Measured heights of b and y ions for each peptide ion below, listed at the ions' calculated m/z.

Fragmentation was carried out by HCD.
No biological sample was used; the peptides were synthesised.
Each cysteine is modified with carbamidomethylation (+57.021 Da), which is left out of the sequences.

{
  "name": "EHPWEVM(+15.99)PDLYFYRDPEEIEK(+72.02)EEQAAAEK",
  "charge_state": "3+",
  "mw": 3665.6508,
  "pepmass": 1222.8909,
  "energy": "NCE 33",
  "peak_mz": [147.113, 267.109, 276.155, 347.193, 364.162, 418.230, 489.267, 550.241, 617.325, 679.283, 746.368, 778.352, 875.411, 972.463, 1075.527, 1204.569, 1265.603, 1296.573, 1323.116, 1371.643, 1445.160, 1446.696, 1672.791],
  "relInt": [21, 100, 12, 22, 10, 33, 30, 5, 11, 13, 18, 11, 8, 6, 15, 14, 12, 9, 5, 32, 13, 7, 21],
  "label": ["y1", "b2", "y2", "y3", "b3", "y4", "y5", "b4", "y6", "b5", "y7", "b6", "y8", "y16++", "y9", "y10", "y20++", "b20++", "y21++", "y22++", "y23++", "y12", "y14"]
}

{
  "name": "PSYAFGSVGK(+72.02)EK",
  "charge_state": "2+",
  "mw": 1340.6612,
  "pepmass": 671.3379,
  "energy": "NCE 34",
  "peak_mz": [147.113, 185.092, 276.155, 348.155, 419.193, 462.245, 476.271, 533.293, 566.261, 623.282, 632.361, 710.314, 719.393, 776.415, 923.483, 994.520, 1157.584, 1244.616],
  "relInt": [12, 69, 10, 53, 35, 3, 16, 62, 4, 2, 24, 2, 25, 100, 96, 65, 43, 47],
  "label": ["y1", "b2", "y2", "b3", "b4", "y8++", "y3", "y4", "b5", "b6", "y5", "b7", "y6", "y7", "y8", "y9", "y10", "y11"]
}

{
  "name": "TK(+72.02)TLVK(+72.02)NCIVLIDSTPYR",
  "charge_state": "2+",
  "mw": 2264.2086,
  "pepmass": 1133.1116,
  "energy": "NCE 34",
  "peak_mz": [175.119, 302.171, 403.219, 435.235, 516.303, 536.283, 615.371, 623.315, 738.342, 851.426, 964.510, 1063.578, 1176.662],
  "relInt": [36, 86, 100, 35, 23, 8, 14, 99, 59, 31, 70, 62, 24],
  "label": ["y1", "b2", "b3", "y3", "b4", "y4", "b5", "y5", "y6", "y7", "y8", "y9", "y10"]
}

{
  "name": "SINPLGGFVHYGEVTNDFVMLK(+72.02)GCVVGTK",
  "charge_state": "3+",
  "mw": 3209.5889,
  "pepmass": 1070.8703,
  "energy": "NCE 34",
  "peak_mz": [147.113, 201.123, 248.160, 305.182, 315.166, 404.250, 412.219, 503.319, 525.303, 582.325, 686.338, 720.371, 786.414, 1022.542, 1185.605, 1242.627, 1371.669, 1400.196, 1470.738],
  "relInt": [29, 73, 17, 100, 54, 71, 16, 23, 4, 4, 5, 18, 5, 7, 6, 6, 20, 20, 11],
  "label": ["y1", "b2", "y2", "y3", "b3", "y4", "b4", "y5", "b5", "b6", "b13++", "y7", "b8", "b10", "b11", "b12", "b13", "y25++", "b14"]
}

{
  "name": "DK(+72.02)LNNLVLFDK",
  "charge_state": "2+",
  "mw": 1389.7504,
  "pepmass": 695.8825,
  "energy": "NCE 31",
  "peak_mz": [147.113, 262.140, 311.184, 316.150, 409.208, 429.234, 435.240, 522.292, 543.277, 621.361, 638.369, 734.445, 770.404, 848.488, 869.473, 962.531, 982.557, 1075.615, 1129.625],
  "relInt": [33, 32, 8, 100, 54, 22, 1, 57, 1, 18, 4, 10, 11, 15, 6, 47, 1, 52, 3],
  "label": ["y1", "y2", "y5++", "b2", "y3", "b3", "b7++", "y4", "b4", "y5", "y10++", "y6", "b6", "y7", "b7", "y8", "b8", "y9", "b9"]
}

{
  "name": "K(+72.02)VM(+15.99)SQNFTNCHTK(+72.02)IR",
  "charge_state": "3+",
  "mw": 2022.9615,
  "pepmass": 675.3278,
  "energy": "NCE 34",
  "peak_mz": [175.119, 288.203, 300.192, 363.716, 447.227, 488.319, 512.742, 534.259, 589.367, 662.318, 726.426, 776.361, 1101.547],
  "relInt": [86, 37, 80, 9, 32, 52, 3, 6, 100, 5, 79, 13, 3],
  "label": ["y1", "y2", "b2", "y5++", "b3", "y3", "b8++", "b4", "y4", "b5", "y5", "b6", "y8"]
}

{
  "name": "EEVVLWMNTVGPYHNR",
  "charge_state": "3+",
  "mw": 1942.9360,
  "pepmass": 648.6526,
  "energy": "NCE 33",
  "peak_mz": [175.119, 259.092, 289.162, 295.146, 358.161, 372.183, 426.221, 472.241, 529.262, 594.783, 686.337, 687.822, 743.358, 744.364, 842.427, 843.433, 885.419, 943.474, 1057.517, 1188.558],
  "relInt": [53, 62, 12, 4, 23, 8, 14, 8, 8, 6, 31, 7, 100, 90, 31, 34, 6, 23, 36, 20],
  "label": ["y1", "b2", "y2", "y4++", "b3", "y6++", "y3", "y8++", "y9++", "y10++", "y5", "y11++", "y6", "y12++", "y7", "y14++", "b15++", "y8", "y9", "y10"]
}

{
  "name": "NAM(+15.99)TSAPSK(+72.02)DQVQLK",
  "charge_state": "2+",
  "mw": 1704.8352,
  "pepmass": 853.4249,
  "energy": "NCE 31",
  "peak_mz": [147.113, 186.087, 260.197, 333.123, 388.255, 434.170, 487.324, 521.202, 557.809, 592.240, 593.327, 615.382, 730.409, 930.525, 1017.557, 1114.610, 1185.647, 1272.679, 1318.594, 1373.727, 1520.762],
  "relInt": [18, 13, 8, 31, 12, 11, 9, 4, 19, 4, 5, 6, 4, 2, 8, 100, 20, 16, 1, 18, 1],
  "label": ["y1", "b2", "y2", "b3", "y3", "b4", "y4", "b5", "y9++", "b6", "y10++", "y5", "y6", "y7", "y8", "y9", "y10", "y11", "b12", "y12", "y13"]
}

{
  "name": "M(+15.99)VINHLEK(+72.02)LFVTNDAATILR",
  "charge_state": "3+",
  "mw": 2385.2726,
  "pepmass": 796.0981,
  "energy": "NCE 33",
  "peak_mz": [175.119, 247.111, 288.203, 360.195, 401.287, 427.215, 474.238, 502.335, 527.273, 573.372, 583.816, 611.297, 644.409, 657.350, 724.381, 757.408, 759.436, 853.424, 871.943, 873.479, 974.527, 1053.540, 1070.592, 1073.595, 1166.624, 1220.663, 1313.692, 1333.747, 1412.761],
  "relInt": [20, 8, 9, 3, 8, 1, 1, 14, 94, 19, 12, 6, 36, 3, 8, 1, 27, 27, 1, 42, 100, 49, 1, 46, 42, 26, 15, 5, 4],
  "label": ["y1", "b2", "y2", "b3", "y3", "b7++", "b4", "y4", "b8++", "y5", "b9++", "b5", "y6", "b10++", "b6", "b12++", "y7", "b7", "b14++", "y8", "y9", "b8", "y18++", "y10", "b9", "y11", "b10", "y12", "b11"]
}

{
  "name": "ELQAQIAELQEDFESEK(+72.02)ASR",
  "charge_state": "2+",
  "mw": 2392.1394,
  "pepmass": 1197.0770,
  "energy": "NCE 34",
  "peak_mz": [175.119, 262.151, 371.193, 442.230, 533.304, 749.379, 1025.490, 1140.517, 1510.702, 1639.745, 1710.782],
  "relInt": [96, 31, 57, 53, 58, 53, 100, 45, 48, 39, 45],
  "label": ["y1", "y2", "b3", "b4", "y4", "y6", "y8", "y9", "y12", "y13", "y14"]
}

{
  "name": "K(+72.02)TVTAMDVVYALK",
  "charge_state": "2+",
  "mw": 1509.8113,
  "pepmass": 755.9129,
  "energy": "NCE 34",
  "peak_mz": [147.113, 260.197, 302.171, 331.234, 401.239, 494.297, 502.287, 509.268, 573.324, 593.366, 692.434, 807.461, 819.392, 918.460, 938.502, 1009.539, 1110.586, 1209.655, 1310.702],
  "relInt": [44, 22, 85, 29, 35, 71, 7, 4, 5, 29, 18, 23, 6, 5, 40, 49, 100, 87, 34],
  "label": ["y1", "y2", "b2", "y3", "b3", "y4", "b4", "b9++", "b5", "y5", "y6", "y7", "b7", "b8", "y8", "y9", "y10", "y11", "y12"]
}